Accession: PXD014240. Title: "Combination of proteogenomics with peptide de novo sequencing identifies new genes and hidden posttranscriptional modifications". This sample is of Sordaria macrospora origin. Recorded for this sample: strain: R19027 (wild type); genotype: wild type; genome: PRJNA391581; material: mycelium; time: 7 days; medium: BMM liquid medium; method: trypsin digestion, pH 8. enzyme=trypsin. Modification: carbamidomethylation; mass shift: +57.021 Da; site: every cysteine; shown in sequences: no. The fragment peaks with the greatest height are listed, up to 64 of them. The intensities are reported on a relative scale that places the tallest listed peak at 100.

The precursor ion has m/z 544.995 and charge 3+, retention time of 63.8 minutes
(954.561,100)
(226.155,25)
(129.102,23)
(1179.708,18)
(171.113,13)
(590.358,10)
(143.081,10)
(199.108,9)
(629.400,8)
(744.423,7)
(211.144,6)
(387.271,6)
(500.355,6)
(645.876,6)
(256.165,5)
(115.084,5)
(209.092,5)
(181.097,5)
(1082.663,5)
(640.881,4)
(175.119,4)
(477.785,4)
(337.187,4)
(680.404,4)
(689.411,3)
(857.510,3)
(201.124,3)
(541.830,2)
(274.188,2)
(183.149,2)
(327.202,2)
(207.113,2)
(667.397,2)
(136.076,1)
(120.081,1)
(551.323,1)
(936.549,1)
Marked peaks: 175.119: y(1) +R, 274.188: y(2) +V, 387.271: y(3) +L, 500.355: y(4) +I, 629.400: y(5) +E, 744.423: y(6) +D, 857.510: y(7) +L, 954.561: y(8) +P, 477.785: y(8)++, 1082.663: y(9) +K, 541.830: y(9)++, 1179.708: y(10) +P, 590.358: y(10)++, 640.881: y(11)++ +T, 689.411: y(12)++ +P, 143.081: b(2) +AA, 256.165: b(3) +L, 551.323: b(6) +PTP, 680.404: b(13)++, 936.549: y(8)-H2O, 115.084: a(2), 171.113: internal PT-CO, 181.097: internal PT-H2O, 183.149: internal LP-CO, 199.108: internal PT, 211.144: internal LP, 226.155: internal PK, 327.202: internal TPK
Match: AALPTPKPLDEILVR - 0.99
Modifications: none; Formula: C75H129N19O21; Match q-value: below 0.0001; Order not shown by the fragments: none